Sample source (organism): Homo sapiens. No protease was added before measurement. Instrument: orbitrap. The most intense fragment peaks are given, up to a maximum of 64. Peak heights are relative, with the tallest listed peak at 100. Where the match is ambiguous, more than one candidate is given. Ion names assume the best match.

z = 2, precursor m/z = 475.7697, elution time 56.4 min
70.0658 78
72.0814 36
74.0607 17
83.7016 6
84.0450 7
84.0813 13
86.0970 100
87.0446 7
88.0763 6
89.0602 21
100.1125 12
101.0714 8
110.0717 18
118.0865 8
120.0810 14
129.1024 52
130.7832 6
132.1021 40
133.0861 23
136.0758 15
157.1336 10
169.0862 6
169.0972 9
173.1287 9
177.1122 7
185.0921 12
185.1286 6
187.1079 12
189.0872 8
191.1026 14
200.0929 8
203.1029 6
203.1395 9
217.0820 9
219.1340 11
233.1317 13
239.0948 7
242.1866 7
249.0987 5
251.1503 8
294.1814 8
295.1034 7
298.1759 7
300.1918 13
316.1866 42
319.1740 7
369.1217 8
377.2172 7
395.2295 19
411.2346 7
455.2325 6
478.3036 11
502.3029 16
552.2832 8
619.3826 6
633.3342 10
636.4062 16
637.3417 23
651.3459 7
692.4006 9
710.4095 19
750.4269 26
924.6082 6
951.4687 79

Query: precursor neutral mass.
Evaluating 2 × (m/z − 1.00728) gives 949.525 Da.

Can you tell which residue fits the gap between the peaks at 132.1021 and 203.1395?
The peaks are 71.0374 apart, matching alanine (A) with residue mass 71.0371.

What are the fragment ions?
y1 132.10
y2 203.14
y5 552.28
b3 300.19
b6 651.35
y2-H2O 185.13
b6-H2O 633.33
a2 173.13
imm. P 70.07
imm. V 72.08
imm. L/I 86.10
imm. H 110.07

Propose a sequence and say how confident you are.
SLVVDHPAL
Assignment confidence: firm, 99%